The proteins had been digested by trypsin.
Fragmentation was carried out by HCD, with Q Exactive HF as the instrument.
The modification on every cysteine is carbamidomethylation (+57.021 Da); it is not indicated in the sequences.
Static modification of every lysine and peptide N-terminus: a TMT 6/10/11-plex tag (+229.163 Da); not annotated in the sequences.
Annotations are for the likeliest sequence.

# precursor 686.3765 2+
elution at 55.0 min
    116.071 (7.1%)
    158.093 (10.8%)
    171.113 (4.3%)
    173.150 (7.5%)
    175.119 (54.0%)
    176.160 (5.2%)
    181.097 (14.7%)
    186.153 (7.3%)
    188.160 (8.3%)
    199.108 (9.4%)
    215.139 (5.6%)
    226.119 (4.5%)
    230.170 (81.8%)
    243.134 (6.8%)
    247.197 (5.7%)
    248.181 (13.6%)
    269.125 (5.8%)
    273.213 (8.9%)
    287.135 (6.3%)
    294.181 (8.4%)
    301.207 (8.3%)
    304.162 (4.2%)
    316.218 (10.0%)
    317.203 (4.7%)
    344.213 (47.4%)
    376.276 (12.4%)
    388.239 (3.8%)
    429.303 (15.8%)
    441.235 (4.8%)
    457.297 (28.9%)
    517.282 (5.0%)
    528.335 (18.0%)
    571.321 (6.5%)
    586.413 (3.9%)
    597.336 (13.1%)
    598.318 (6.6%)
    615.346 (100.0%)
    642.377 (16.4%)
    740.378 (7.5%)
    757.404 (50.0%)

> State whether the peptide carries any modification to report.
No.

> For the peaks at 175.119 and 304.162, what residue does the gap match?
The difference is 129.043, which corresponds to glutamate (E), residue mass 129.043.

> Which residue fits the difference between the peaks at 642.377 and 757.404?
A residue mass of 115.027, that of aspartate (D), matches the observed gap of 115.027.

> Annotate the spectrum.
- 158.093: y1-NH3
- 171.113: internal PT-CO
- 175.119: y1
- 181.097: internal PT-H2O
- 199.108: internal PT
- 215.139: internal TI
- 230.170: cleaved tag
- 243.134: internal IE
- 287.135: y2-NH3
- 304.162: y2
- 316.218: a1
- 344.213: b1
- 429.303: a2
- 441.235: internal PTIE
- 457.297: b2
- 528.335: b3
- 597.336: y5-H2O
- 598.318: y5-NH3
- 615.346: y5
- 642.377: b4
- 740.378: b5-NH3
- 757.404: b5

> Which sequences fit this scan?
1. NLANDPTIER: 0.99

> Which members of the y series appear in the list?
y1, y2 and y5.

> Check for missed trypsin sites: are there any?
None were missed.

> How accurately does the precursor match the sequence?
We calculate m/z 686.3751, so the error is +2.0 ppm.